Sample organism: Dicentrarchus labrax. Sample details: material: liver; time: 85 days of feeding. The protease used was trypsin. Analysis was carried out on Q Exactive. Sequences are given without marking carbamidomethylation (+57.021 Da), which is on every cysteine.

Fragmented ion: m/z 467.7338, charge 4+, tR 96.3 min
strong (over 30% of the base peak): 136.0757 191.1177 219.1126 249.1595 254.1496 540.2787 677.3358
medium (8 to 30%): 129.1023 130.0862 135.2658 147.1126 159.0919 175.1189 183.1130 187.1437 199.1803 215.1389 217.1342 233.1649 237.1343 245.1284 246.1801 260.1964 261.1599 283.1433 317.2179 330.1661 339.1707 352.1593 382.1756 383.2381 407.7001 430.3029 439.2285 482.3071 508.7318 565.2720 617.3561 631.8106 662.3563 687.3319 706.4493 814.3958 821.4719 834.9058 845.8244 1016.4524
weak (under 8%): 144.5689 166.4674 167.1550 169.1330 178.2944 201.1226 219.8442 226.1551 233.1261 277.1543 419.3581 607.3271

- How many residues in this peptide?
  15 residues in total.

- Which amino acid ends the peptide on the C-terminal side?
  R, that is, arginine.

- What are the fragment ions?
  y1 175.1189; y3 439.2285; y4 540.2787; y5 677.3358; y5++ 339.1707; y6 814.3958; y6++ 407.7001; y8 1016.4524; y8++ 508.7318; y9++ 565.2720; y11++ 687.3319; b2 219.1126; b3 382.1756; y5-H2O++ 330.1661; a2 191.1177; int. IS-H2O 183.1130; int. IS 201.1226; int. PF-CO 217.1342; int. FI-CO 233.1649; int. PF 245.1284; int. YI-CO 249.1595; int. FI 261.1599; int. YI 277.1543; Imm-Y 136.0757

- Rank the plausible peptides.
  AFYIPFISDHHTTYR [confident, 99%]

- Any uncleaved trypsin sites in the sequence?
  Zero missed sites.

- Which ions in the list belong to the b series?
  b2 and b3.

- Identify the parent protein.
  Mannosyltransferase (alg9, A0A8C4EIC7), residues 588 to 602.

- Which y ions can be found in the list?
  y1, y3, y4, y5, y6, y8, y9 and y11.